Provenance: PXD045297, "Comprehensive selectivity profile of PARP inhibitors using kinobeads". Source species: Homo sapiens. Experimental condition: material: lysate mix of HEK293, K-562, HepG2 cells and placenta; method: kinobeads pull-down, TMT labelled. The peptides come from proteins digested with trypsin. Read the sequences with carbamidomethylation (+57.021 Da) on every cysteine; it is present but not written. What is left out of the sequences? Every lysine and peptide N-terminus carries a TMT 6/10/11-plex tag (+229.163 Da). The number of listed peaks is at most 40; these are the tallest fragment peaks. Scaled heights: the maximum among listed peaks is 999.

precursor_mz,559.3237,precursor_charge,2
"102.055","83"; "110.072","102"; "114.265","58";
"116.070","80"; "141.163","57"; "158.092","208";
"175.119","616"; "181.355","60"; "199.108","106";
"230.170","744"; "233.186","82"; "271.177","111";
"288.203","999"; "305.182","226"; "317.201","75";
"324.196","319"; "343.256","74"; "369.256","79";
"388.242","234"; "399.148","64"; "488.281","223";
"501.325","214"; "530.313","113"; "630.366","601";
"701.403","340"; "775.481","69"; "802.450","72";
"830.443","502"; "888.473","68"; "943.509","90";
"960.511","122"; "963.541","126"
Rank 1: SALEAEIR
How sure: very high, 99%
Competing matches: -
Molecular formula: C45[13C]4H85N12[15N]O16; Calculated monoisotopic mass: 1116.6342 Da; Error: -1.2 ppm; Cleavages seen: 7 of 7; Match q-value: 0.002; Termini: one end was not made by the enzyme; Residues the ladder does not order: none
Fragment matches: y2 (288.203); intact tag (230.170); y1 (175.119); b4 (630.366); b6 (830.443); b5 (701.403); b2 (388.242); y4 (488.281); b3 (501.325); y1-17 (158.092); y2-17 (271.177); E immonium (102.055); b1 (317.201); a6 (802.450)